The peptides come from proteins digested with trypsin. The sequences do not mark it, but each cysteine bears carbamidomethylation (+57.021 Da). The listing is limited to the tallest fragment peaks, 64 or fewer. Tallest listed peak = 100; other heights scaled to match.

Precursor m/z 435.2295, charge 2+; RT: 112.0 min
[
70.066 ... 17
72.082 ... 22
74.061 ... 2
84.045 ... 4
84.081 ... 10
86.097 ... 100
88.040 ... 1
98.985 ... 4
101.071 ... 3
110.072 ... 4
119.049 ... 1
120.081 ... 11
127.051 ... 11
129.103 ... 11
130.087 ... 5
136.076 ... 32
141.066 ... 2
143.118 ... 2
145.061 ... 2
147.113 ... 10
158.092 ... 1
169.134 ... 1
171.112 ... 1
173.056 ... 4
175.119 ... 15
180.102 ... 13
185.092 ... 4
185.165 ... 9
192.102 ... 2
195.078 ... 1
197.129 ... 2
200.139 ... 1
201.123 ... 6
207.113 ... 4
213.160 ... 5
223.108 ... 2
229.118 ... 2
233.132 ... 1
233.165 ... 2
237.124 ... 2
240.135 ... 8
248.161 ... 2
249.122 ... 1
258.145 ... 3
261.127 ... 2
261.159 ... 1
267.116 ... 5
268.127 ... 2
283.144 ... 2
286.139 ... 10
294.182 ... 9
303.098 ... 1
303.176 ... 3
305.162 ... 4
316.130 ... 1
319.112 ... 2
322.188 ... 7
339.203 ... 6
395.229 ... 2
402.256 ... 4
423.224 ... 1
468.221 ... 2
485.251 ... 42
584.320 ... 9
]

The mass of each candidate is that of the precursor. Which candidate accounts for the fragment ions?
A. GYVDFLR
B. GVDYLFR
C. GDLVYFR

Answer: C

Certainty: very likely
Fragment assignments: 175.12 (y1), 322.19 (y2), 485.25 (y3), 584.32 (y4), 173.06 (b2), 286.14 (b3), 158.09 (y1-NH3), 305.16 (y2-NH3), 468.22 (y3-NH3), 268.13 (b3-H2O), 145.06 (a2), 258.15 (a3), 185.17 (int(LV-CO)), 201.12 (int(DL-CO)), 213.16 (int(LV)), 229.12 (int(DL)), 72.08 (immonium V), 86.10 (immonium L/I), 88.04 (immonium D), 120.08 (immonium F), 136.08 (immonium Y)